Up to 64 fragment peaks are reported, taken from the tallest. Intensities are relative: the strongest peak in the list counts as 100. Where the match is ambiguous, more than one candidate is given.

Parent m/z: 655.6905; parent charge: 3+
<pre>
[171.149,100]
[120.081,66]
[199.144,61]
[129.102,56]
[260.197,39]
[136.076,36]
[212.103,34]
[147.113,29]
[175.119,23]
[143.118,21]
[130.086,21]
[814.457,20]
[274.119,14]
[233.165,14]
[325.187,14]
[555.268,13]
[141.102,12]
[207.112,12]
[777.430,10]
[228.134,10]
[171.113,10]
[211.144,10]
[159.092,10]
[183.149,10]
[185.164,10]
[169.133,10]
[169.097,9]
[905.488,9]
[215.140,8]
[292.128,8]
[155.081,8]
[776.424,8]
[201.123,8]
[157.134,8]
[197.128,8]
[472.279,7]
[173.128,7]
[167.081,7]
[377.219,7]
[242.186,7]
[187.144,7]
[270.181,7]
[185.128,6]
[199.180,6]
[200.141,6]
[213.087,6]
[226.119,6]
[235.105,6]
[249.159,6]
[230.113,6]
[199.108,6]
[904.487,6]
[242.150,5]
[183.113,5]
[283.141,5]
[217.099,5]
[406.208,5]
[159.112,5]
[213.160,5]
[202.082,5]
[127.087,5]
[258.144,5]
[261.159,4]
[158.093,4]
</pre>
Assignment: VVAPNLEANKDWRPDLK [0.90]
Molecular formula: C88H141N25O26 | Calculated mass: 1964.0480 Da | Precursor mass error: +0.9 ppm | Explained intensity: 44% | Cleavages seen: 6 of 16 | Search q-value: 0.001 | Precursor neutral mass: 1964.050 Da
What each peak is:
y1 147.113
y2 260.197
y4 472.279
y6 814.457
b2 199.144
b3 270.181
y1-H2O 129.102
y1-NH3 130.086
b8-H2O 776.424
a2 171.149
a3 242.186
int(APN) 283.141
int(PNL) 325.187
int(DWRP) 555.268
W immonium 159.092

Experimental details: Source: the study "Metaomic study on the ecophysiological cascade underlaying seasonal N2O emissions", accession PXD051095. Long-term metaproteomics, resolved with metagenomes, was combined with ex situ kinetic tests to study the ecophysiology of a nitrous oxide (N2O)-emitting wastewater treatment plant community across seasons. The aim was to find the environmental and operational triggers of nitrification imbalance that lead to N2O emissions. Runs are activated sludge biomass samples collected over time. Sample conditions: organism: wastewater treatment plant microbial community; extract: total protein, tryptic peptides. Enzyme used for proteolysis: trypsin. Instrument: Q Exactive Plus; fragmentation: HCD.